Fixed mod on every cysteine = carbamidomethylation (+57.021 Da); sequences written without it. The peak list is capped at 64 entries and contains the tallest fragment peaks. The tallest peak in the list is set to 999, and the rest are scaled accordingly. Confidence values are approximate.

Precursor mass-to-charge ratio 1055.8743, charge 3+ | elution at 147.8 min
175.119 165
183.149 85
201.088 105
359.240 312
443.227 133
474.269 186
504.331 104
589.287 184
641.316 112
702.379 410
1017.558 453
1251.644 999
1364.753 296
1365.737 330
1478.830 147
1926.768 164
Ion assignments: 175.119 = y1; 359.240 = y3; 443.227 = b5; 474.269 = y4; 589.287 = y5; 702.379 = y6; 1017.558 = y9; 1251.644 = y11; 1364.753 = y12
Top candidate: SGANLTCTVSPIQNGSTLISFTTLIDDLAR (probable, 90%)
Modified residues: only the fixed ones | Elemental formula: C135H225N37O48S | Theoretical neutral mass: 3164.6023 Da | Precursor mass error: -0.4 ppm | Neutral mass: 3164.601 Da | Stretches of unproven order: S1-L5, T6-L18, S20-F21, T22-L24, L28-A29

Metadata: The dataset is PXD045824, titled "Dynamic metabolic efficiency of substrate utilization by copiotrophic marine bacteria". The study's record names Alteromonas macleodii and Ruegeria pomeroyi DSS-3. Experimental condition: strain: DSS-3; material: cells; medium: acetate. The protease here was trypsin. Instrument: Orbitrap Fusion.